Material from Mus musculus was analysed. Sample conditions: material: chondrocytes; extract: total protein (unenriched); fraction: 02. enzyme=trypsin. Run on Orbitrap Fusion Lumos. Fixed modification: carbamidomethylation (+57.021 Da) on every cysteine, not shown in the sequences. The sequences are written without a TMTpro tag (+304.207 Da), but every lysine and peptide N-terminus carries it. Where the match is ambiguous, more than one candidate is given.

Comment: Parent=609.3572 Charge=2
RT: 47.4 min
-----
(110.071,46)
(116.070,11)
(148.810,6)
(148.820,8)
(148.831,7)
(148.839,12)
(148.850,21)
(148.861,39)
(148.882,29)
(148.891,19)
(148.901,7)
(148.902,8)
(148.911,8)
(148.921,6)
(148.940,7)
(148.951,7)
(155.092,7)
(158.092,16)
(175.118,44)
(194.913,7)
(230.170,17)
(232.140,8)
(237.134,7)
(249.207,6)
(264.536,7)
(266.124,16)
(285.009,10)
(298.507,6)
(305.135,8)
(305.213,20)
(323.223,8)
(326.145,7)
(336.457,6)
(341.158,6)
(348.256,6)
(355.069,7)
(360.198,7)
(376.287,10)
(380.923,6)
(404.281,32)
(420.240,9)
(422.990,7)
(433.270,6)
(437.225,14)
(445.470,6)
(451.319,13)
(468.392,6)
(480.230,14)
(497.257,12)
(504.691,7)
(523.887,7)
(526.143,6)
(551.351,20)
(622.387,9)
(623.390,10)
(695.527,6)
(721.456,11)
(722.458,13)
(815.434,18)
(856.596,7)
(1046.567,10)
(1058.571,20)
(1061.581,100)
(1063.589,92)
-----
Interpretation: VFAVHQGR
Estimated confidence: 0.99
Modifications: only the fixed ones
Theoretical neutral mass: 1216.7001 Da
Mass error: -0.2 ppm
Intensity explained: 27%
Organism: Mus musculus
Observed mass: 1216.700 Da
Peak identities:
ion	m/z
y1	175.12
y2	232.14
y3	360.20
y4	497.26
b1	404.28
b2	551.35
b3	622.39
b4	721.46
y1-17	158.09
y4-17	480.23
a1	376.29
imm(H)	110.07
whole tag	305.21